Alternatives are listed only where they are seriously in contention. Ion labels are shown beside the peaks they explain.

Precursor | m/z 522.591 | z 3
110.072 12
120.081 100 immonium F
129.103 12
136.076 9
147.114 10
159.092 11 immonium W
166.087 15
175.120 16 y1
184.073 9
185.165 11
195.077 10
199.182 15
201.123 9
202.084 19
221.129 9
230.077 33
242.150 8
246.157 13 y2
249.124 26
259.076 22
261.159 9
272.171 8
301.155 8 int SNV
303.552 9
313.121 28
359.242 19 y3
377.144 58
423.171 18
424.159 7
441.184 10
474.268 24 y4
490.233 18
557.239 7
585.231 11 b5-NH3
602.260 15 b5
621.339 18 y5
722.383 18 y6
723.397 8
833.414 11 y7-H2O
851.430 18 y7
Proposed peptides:
#1 WDSNVIETFDIAR, probability 99%
Backbone bonds with an ion: 8 of 12
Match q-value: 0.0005
Protein match: START domain-containing protein 10 (STARD10, A0AAA9T713)
Location: 182-194
Order taken from the database: W1-V5

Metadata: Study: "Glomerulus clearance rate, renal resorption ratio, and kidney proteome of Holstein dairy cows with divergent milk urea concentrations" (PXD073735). This sample is of Bos taurus origin. Recorded for this sample: strain: German Holstein; material: kidney cortex and medulla; medium: total mixed ration, 15% crude protein. Digestion of the proteins employed trypsin. What were the spectra measured on? Q Exactive HF.